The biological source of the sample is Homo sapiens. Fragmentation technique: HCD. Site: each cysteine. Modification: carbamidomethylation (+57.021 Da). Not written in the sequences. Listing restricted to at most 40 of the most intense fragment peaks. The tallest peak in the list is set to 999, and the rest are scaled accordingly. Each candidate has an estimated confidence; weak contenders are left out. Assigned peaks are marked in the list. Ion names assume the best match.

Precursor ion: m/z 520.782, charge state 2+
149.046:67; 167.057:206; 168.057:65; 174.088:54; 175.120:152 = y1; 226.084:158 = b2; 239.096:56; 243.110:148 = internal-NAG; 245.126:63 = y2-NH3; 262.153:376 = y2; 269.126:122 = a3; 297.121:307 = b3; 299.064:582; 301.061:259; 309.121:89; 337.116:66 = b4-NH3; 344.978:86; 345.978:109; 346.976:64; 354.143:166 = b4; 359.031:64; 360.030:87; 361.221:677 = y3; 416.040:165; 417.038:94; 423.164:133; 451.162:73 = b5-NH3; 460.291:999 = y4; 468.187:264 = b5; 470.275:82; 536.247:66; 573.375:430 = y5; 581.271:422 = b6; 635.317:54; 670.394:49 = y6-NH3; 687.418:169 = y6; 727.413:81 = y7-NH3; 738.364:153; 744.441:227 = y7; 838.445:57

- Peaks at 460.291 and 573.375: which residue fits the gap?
  The match is leucine or isoleucine (L/I): gap 113.084, residue mass 113.084.

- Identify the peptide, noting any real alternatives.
  [-17.0265]-QNAGNIVVSR, probability 99%

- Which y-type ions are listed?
  y1, y2, y3, y4, y5, y6 and y7.

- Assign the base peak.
  The peak at m/z 460.291 comes from y4, that is, the last 4 residues (VVSR), charge 1+.